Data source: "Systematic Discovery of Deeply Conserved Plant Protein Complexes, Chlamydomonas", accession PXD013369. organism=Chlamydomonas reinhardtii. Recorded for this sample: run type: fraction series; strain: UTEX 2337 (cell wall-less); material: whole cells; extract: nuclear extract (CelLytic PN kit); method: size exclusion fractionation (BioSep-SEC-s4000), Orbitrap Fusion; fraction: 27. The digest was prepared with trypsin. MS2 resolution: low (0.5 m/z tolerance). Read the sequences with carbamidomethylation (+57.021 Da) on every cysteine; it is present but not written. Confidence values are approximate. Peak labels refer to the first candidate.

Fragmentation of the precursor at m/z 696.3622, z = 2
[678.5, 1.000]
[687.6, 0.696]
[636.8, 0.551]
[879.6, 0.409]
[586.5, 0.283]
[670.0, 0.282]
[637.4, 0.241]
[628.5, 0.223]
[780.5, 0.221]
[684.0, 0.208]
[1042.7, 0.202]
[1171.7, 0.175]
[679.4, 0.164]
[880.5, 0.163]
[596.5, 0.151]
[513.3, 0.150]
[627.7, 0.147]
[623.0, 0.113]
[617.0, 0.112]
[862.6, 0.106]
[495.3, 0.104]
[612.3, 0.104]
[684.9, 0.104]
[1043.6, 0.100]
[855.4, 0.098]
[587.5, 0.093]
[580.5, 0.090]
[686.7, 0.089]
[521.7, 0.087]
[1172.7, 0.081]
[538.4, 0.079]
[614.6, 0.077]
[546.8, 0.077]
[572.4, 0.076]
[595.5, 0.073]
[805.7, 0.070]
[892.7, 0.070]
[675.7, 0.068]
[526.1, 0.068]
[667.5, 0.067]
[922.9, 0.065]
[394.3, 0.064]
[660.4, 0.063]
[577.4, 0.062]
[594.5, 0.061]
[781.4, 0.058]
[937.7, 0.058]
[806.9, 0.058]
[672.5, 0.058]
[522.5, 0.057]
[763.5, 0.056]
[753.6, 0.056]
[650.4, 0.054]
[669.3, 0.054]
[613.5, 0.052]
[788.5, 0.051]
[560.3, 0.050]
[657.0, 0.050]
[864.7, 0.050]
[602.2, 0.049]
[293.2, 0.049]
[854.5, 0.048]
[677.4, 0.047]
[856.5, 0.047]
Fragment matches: 513.3 y4, 612.3 y5, 854.5 y7, 538.4 b5, 667.5 b6, 780.5 b7, 879.6 b8, 1042.7 b9, 1171.7 b10, 586.5 b10^2, 636.8 b11^2, 495.3 y4-H2O, 650.4 b6-NH3, 763.5 b7-NH3, 862.6 b8-NH3, 687.6 parent-H2O^2, 613.5 y5 13C, 781.4 b7 13C, 880.5 b8 13C, 1043.6 b9 13C, 1172.7 b10 13C
Suggested sequence: QRGPVEIVYETT
Estimated confidence: secure, 99%
Mods: none | Molecular formula: C61H98N16O21 | Calculated mass: 1390.7092 Da | Precursor mass error: +0.4 ppm | Share of listed intensity explained: 44% | Source protein: Cytoplasmic tRNA 2-thiolation protein 1 (NCS6, A0A2K3CTV4) | Location: 404-415 | Taxon: Chlamydomonas reinhardtii | Measured neutral mass: 1390.710 Da | Order not shown by the fragments: Q1-V5